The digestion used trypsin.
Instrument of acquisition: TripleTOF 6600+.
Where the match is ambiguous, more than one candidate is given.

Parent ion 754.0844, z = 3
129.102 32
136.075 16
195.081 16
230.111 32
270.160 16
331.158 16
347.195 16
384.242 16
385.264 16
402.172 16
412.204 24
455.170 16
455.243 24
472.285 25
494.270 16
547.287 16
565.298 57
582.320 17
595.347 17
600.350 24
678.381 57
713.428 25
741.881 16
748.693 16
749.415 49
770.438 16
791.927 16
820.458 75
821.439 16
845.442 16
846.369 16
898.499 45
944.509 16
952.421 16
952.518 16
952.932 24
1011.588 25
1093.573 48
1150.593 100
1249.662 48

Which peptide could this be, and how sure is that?
TQTVGIIGAGLVGC[Carbamidomethyl]LAALAFAEK, 99%

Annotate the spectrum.
347.195 is y3, 494.270 is y4, 565.298 is y5, 678.381 is y6, 749.415 is y7, 820.458 is y8, 1093.573 is y10, 547.287 is y10(2+), 1150.593 is y11, 1249.662 is y12, 230.111 is b2, 331.158 is b3, 713.428 is b7, 770.438 is b8, 898.499 is b10, 1011.588 is b11, 129.102 is y1-H2O, 582.320 is b6-H2O

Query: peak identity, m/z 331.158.
m/z 331.158 represents b3, namely the first 3 residues (TQT), charge 1+.